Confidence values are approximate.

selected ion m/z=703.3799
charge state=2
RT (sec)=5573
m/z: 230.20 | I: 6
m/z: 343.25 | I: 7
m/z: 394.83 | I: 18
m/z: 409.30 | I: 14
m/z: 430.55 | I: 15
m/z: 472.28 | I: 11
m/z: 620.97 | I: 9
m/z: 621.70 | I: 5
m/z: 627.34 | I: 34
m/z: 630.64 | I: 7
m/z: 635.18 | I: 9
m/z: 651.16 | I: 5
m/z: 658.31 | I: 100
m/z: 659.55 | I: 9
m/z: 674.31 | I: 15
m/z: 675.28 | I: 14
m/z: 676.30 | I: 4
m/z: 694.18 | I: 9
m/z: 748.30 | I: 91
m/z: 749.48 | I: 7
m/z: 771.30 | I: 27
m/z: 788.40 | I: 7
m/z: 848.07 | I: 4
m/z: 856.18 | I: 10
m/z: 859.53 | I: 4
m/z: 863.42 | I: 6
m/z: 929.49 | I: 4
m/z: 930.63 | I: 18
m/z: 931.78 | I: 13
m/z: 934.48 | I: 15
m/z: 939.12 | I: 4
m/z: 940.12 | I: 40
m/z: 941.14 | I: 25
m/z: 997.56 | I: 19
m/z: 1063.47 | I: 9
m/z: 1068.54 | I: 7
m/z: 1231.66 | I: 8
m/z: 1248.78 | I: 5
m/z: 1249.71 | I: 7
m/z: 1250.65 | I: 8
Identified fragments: 409.30 -> y3, 635.18 -> y5, 748.30 -> y6, 863.42 -> y7, 934.48 -> y8, 1063.47 -> y9, 343.25 -> b1, 472.28 -> b2, 658.31 -> b4, 771.30 -> b5, 997.56 -> b7, 1068.54 -> b8, 1231.66 -> b9, 694.18 -> prec-H2O^2, 749.48 -> y6 isotope
Top hit: [TMT6plex]-LEADLPEAYR
Confidence: 99%
Competing matches: none
Modified residues: a TMT 6/10/11-plex tag on the N-terminus | Molecular formula: C60[13C]4H101N14[15N]O20 | Calculated monoisotopic mass: 1404.7452 Da | Error: +0.0 ppm | Share of listed intensity explained: 54% | Bonds covered: 8 of 9 | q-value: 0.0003 | Organism: Paratrimastix pyriformis | Neutral mass: 1404.745 Da | Order not shown by the fragments: P6-E7

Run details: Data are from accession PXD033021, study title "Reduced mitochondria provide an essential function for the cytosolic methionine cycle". The sample analysed here came from Paratrimastix pyriformis. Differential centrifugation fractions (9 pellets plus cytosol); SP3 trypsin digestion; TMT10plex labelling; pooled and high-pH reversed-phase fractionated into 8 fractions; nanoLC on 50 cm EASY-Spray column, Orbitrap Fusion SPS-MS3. Sample details: material: cells; tmt channels: differential centrifugation subcellular fractions (LOPIT). Proteins were subjected to digestion with trypsin. How were the spectra acquired? On Orbitrap Fusion, using CID. Low-resolution MS/MS; allow 0.5 m/z on fragment masses.